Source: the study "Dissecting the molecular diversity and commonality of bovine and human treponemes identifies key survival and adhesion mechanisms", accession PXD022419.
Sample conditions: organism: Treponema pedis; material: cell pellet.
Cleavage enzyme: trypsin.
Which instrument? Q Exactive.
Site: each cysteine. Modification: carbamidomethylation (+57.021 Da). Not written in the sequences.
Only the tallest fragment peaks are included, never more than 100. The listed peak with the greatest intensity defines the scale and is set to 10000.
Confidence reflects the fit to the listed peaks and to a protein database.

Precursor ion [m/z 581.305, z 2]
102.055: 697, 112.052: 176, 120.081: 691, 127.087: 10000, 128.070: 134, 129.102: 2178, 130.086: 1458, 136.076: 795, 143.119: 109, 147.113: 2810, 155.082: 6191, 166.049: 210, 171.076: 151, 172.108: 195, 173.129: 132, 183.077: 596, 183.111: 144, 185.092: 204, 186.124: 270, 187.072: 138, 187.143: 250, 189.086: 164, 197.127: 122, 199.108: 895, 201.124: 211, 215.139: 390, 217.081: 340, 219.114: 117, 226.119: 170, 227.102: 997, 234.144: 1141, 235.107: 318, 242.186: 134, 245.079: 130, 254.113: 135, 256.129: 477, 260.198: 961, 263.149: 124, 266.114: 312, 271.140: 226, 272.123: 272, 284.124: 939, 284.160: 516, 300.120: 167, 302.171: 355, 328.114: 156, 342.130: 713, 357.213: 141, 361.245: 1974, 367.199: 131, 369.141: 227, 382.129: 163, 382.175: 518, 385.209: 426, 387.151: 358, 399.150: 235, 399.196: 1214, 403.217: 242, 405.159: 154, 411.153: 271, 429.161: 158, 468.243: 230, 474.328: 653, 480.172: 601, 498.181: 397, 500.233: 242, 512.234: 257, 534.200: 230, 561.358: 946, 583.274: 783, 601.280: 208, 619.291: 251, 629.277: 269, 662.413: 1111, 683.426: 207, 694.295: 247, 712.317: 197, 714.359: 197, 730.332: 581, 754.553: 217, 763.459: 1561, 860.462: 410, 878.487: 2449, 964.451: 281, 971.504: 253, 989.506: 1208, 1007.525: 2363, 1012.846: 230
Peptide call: GPEDTTSLTLK
Probability correct: 0.99
PTMs: none
Chemical formula: C49H84N12O20
Intensity explained: 74%
Bond coverage: 9 of 10
Protein match: thymidine phosphorylase (pdp, S6A0K3)
Order taken from the database: G1-P2
Annotated peaks: imm E (102.055), a2 (127.087), y1-H2O (129.102), y1-NH3 (130.086), y1 (147.113), b2 (155.082), internal TS-H2O (171.076), internal SL-CO (173.129), internal LT-CO (187.143), internal TS (189.086), internal LT-H2O (197.127), internal PE-CO (199.108), internal SL (201.124), internal LT (215.139), internal DT (217.081), internal PE (227.102), y2-H2O (242.186), internal ED (245.079), a3 (256.129), y2 (260.198), b3-H2O (266.114), b3 (284.124), internal TSL-H2O (284.160), internal TSL (302.171), internal PED (342.130), y3 (361.245), b4 (399.150), internal TTSL (403.217), internal DTTS (405.159), y4 (474.328), y5 (561.358), y6 (662.413), y7 (763.459), y8-H2O (860.462), y8 (878.487), y9-H2O (989.506), y9 (1007.525)